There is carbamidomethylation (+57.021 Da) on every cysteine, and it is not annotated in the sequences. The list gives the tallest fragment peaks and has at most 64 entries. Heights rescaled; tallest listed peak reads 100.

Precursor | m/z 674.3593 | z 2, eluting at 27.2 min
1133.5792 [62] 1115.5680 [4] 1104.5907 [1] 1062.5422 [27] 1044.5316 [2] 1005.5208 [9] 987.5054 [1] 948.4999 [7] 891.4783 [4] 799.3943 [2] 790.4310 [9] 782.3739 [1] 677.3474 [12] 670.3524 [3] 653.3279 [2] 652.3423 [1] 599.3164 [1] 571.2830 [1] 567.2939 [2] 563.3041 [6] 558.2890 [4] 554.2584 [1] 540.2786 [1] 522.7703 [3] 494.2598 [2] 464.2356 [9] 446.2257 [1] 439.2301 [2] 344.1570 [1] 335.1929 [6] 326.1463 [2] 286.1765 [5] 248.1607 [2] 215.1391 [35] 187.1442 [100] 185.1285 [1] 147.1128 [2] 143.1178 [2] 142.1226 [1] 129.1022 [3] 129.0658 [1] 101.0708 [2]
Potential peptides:
1. TIAGGGTLNVESTK | 99%
Mods: none
Elemental formula: C56H98N16O22
Precursor error: -0.1 ppm
Intensity explained: 94%
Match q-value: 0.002
Identified fragments: a2 (187.1442), y12 (1133.5792), b2 (215.1391), y11 (1062.5422), y6 (677.3474), y10 (1005.5208), y4 (464.2356), y7 (790.4310), y9 (948.4999), y3 (335.1929), y5 (563.3041), b3 (286.1765), y8 (891.4783), y12-H2O (1115.5680), b7 (558.2890), y1-H2O (129.1022), y11-H2O^2 (522.7703), int(AG-CO) (101.0708), b6-H2O (439.2301), y10-H2O^2 (494.2598), y12^2 (567.2939), y1 (147.1128), y11-H2O (1044.5316), y2 (248.1607), y4-H2O (446.2257), int(AG) (129.0658), int(IA) (185.1285), y10-H2O (987.5054), b7-H2O (540.2786)

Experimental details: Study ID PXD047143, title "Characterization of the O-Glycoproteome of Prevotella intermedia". Sample species: Prevotella intermedia ATCC 25611 = DSM 20706. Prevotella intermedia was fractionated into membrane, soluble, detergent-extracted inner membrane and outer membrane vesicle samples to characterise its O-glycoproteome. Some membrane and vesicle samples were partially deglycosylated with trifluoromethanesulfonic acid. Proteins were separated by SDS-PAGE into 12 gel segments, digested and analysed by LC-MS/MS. Experimental condition: strain: ATCC 25611. Peptides were generated by digestion with trypsin. The mass spectrometer used for acquisition was Orbitrap Fusion Lumos.